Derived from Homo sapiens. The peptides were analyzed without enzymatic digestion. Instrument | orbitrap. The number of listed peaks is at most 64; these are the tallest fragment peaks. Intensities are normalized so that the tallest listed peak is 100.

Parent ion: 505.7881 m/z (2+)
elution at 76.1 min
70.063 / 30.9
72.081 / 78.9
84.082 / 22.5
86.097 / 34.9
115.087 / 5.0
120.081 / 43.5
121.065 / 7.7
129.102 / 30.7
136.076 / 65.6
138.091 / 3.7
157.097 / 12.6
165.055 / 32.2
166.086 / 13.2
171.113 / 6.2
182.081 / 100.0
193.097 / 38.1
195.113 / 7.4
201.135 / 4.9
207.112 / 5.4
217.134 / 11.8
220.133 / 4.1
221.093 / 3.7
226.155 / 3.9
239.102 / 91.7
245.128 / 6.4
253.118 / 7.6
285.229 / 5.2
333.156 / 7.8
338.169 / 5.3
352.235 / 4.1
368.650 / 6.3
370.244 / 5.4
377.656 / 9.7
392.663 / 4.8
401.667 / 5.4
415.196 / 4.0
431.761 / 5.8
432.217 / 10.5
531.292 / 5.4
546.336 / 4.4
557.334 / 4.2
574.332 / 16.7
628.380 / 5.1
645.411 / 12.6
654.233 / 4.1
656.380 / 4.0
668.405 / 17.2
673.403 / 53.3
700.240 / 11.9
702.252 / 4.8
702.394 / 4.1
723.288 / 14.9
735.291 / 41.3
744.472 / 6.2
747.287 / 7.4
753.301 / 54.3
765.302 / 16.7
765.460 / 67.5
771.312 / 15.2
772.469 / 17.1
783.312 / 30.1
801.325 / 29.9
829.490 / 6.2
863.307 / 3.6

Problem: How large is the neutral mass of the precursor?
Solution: Subtract 1.00728 from the m/z and multiply the result by 2: 1009.562 Da.

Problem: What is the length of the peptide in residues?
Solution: Length: 9 residues.

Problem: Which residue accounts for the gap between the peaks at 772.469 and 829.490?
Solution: It works out to 57.021, which fits glycine (G) (residue mass 57.021).

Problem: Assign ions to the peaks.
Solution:
| m/z | ion |
|---|---|
| 182.081 | y1 |
| 239.102 | y2 |
| 338.169 | y3 |
| 370.244 | b3 |
| 574.332 | b5 |
| 673.403 | b6 |
| 772.469 | b7 |
| 829.490 | b8 |
| 221.093 | y2-H2O |
| 352.235 | b3-H2O |
| 656.380 | b6-NH3 |
| 546.336 | a5 |
| 645.411 | a6 |
| 744.472 | a7 |
| 129.102 | VG-CO internal |
| 157.097 | VG internal |
| 333.156 | QGF internal |
| 72.081 | imm V |
| 84.082 | imm K-NH3 |
| 86.097 | imm L/I |
| 120.081 | imm F |
| 136.076 | imm Y |

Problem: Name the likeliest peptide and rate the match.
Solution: KLQGFVVGY - near certain

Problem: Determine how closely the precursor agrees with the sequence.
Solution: Error +2.0 ppm vs. calculated m/z 505.7871.

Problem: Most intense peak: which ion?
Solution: The ion y1 accounts for m/z 182.081: the last residue (Y), charge 1+.